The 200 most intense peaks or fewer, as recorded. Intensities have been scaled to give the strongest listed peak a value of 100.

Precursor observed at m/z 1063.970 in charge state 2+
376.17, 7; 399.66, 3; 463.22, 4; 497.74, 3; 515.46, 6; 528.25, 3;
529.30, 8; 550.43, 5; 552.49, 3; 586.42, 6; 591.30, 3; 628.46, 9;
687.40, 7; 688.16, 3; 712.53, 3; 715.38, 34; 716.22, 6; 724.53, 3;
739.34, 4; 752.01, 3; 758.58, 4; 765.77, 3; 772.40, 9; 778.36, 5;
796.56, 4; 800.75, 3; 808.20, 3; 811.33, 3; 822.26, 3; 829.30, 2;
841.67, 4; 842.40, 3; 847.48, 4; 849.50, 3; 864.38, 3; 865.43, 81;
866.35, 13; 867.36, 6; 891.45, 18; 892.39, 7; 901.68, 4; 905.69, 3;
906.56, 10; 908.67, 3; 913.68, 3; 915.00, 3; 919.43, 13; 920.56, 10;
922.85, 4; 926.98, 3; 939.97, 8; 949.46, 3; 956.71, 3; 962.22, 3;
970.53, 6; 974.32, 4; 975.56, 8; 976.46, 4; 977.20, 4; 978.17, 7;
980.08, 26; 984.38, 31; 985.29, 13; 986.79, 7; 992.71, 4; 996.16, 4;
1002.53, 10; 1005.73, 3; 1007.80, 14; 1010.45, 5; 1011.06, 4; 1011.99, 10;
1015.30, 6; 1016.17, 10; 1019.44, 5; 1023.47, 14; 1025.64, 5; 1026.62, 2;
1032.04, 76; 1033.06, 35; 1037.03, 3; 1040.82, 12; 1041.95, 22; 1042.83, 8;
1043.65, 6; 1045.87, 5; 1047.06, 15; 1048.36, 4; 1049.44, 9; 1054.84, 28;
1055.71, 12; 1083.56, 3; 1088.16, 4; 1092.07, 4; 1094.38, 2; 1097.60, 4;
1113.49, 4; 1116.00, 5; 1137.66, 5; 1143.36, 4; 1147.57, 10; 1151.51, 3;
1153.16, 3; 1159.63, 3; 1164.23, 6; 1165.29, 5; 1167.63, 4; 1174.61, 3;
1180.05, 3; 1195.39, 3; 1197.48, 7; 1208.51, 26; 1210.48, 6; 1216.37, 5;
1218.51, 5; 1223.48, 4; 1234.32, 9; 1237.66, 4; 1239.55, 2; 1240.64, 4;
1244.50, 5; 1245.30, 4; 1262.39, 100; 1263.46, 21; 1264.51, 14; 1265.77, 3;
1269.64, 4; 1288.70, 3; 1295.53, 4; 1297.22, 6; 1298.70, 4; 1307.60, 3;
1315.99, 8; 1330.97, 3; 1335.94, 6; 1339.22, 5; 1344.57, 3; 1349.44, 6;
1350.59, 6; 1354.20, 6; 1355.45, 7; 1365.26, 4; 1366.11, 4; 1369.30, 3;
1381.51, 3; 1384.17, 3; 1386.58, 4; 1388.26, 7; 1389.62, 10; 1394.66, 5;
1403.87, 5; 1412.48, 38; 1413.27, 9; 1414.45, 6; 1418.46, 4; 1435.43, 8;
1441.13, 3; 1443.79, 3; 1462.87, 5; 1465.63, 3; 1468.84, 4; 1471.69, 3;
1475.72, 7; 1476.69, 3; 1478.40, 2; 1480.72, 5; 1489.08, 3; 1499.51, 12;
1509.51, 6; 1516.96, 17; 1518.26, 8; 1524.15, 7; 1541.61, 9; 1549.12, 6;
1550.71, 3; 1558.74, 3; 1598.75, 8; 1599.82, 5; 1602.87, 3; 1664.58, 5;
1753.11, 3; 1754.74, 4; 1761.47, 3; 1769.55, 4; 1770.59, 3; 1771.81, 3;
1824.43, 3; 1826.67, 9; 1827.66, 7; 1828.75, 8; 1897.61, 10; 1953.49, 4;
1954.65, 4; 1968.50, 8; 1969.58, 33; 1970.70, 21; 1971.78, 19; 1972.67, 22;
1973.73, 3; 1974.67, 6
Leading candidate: [TMT6plex]-AC[Nethylmaleimide]GEGFC[Nethylmaleimide]DSC[Nethylmaleimide]SSK[TMT6plex]
Est. probability: 99%
Chemical formula: C83[13C]8H137N19[15N]2O31S3
Bond coverage: 12 of 12
Peak identities:
mz,ion
376.17,y1
463.22,y2
529.30,b2
550.43,y3
586.42,b3
687.40,a4
715.38,b4
716.22,b4 13C
772.40,b5
778.36,y4
865.43,y5
866.35,y5 13C
891.45,a6
919.43,b6
1054.84,prec-H2O 2+
1147.57,b7
1208.51,y7
1244.50,b8-H2O
1245.30,b8-H2O 13C
1262.39,b8
1263.46,b8 13C
1349.44,b9
1350.59,b9 13C
1412.48,y9
1541.61,y10
1598.75,y11
1599.82,y11 13C
1664.58,b11
1826.67,y12
1827.66,y12 13C

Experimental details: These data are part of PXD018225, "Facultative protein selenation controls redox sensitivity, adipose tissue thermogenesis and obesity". Sample species: Mus musculus. Protease for the digest: trypsin. The measurements used LTQ Orbitrap Velos as the mass spectrometer and CID for fragmentation. Low-resolution MS/MS; allow 0.5 m/z on fragment masses.